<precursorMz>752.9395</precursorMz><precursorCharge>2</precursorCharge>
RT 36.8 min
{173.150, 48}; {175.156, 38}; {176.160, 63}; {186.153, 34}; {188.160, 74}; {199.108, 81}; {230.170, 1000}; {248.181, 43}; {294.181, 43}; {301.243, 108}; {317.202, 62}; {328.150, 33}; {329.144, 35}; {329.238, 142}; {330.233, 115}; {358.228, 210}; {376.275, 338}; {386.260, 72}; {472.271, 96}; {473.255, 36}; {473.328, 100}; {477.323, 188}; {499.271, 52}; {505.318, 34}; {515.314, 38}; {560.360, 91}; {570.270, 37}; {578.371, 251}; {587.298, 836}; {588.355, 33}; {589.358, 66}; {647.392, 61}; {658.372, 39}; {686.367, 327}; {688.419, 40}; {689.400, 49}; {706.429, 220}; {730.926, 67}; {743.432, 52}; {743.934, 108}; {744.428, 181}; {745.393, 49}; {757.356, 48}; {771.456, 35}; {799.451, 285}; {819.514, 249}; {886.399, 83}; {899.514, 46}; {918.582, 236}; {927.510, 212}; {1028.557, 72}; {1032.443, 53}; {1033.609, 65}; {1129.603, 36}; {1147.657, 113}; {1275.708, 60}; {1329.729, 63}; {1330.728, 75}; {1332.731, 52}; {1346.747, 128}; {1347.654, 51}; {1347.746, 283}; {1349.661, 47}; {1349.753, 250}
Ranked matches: {"(+229.16)-QNDVLQTTK(+229.16)": "almost certain, 99%"}
Modified residues: a TMT 6/10/11-plex tag on the N-terminus and a TMT 6/10/11-plex tag on K9 | Calculated mass: 1503.8663 Da | Precursor error: -1.2 ppm | Matched intensity: 68% | Bond coverage: 8 of 8 | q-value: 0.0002 | Order taken from the database: none
Identified fragments:
y(1)	376.275
y(2)	477.323
y(3)	578.371
y(4)	706.429
y(5)	819.514
y(6)	918.582
y(7)	1033.609
y(8)	1147.657
b(1)	358.228
b(2)	472.271
b(3)	587.298
b(4)	686.367
b(5)	799.451
b(6)	927.510
b(7)	1028.557
b(8)	1129.603
y(3)-H2O	560.360
y(4)-H2O	688.419
y(4)-NH3	689.400
b(3)-NH3	570.270
a(1)	330.233
a(4)	658.372
a(5)	771.456
a(6)	899.514
prec-H2O 2+	743.934
prec-NH3 2+	744.428
int NDV	329.144
tag ion	230.170

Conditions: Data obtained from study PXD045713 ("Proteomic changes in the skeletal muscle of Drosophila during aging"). Organism of origin: Drosophila melanogaster. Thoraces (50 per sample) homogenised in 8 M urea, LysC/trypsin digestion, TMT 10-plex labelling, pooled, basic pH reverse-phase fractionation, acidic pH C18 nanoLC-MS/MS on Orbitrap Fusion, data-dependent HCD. Sample details: run type: fraction series; strain: w1118; material: thorax (skeletal muscle), male; mixed conditions: age 1 week and 8 weeks; fraction: 14. Digestion of the proteins employed trypsin. How were the spectra acquired? On Orbitrap Fusion, using HCD.